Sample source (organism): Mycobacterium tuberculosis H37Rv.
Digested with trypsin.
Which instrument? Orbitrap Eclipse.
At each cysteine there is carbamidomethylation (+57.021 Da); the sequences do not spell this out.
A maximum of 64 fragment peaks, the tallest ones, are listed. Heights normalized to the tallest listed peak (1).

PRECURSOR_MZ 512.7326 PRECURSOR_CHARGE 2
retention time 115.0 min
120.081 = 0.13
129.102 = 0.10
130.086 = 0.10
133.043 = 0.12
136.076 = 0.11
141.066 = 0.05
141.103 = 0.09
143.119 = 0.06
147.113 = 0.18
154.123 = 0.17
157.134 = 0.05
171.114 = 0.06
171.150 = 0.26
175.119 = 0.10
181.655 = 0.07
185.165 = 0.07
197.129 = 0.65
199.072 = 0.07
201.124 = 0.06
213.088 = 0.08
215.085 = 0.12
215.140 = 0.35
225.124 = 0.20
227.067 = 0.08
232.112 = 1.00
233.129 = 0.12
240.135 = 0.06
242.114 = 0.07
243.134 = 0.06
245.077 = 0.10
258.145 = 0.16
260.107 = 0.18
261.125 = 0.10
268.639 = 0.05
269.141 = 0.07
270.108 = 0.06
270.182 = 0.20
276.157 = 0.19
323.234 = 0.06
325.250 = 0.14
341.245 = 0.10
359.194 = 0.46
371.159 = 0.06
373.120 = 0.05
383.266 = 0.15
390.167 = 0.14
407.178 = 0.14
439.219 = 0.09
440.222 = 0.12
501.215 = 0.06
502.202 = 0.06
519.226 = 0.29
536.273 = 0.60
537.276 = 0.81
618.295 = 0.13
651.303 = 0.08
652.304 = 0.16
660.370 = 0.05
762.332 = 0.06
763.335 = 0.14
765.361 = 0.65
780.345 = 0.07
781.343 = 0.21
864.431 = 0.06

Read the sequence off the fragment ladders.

At charge 2+, a precursor m/z of 512.7326 gives a neutral mass of 1023.451 Da.

y ladder, starting at 19.018 for water plus a proton, read from the C-terminus:
y1 147.113: +128.095 = K
y3 359.194: +212.081 = possibly D + P
y4 519.226: +160.032 = C(+57.02)
y5 618.295: +99.069 = V
y6 765.361: +147.066 = F
y7 864.431: +99.070 = V
From the last y ion to the whole peptide (MH+): 160.03 = C(+57.02)

With a proton (1.007) as the starting point, the b ladder from the N-terminus reads:
b2 260.107: +259.100 = possibly C(+57.02) + V, or M + Q
b3 407.178: +147.071 = F
b 763.335: +356.157 = a gap (residues unknown)
Beyond the last b ion, up to the whole peptide (MH+, less water): 243.11 = possibly D + K, or G + W

Across the two ladders, b 763.335 to the complement of y 359.194: 97.06 = P
Across the two ladders, b 763.335 to the complement of y 147.113: 115.02 = D

The match is the peptide CVFVCPDK. Its calculated mass is 1023.452 Da.

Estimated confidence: confident, 99%
Matched peaks: 120.081 -> imm(F), 129.102 -> y1-18, 130.086 -> y1-17, 133.043 -> a1, 147.113 -> y1, 232.112 -> a2, 260.107 -> b2, 359.194 -> y3, 373.120 -> int(CPD), 407.178 -> b3, 501.215 -> y4-18, 502.202 -> y4-17, 519.226 -> y4, 618.295 -> y5, 763.335 -> b6, 765.361 -> y6, 864.431 -> y7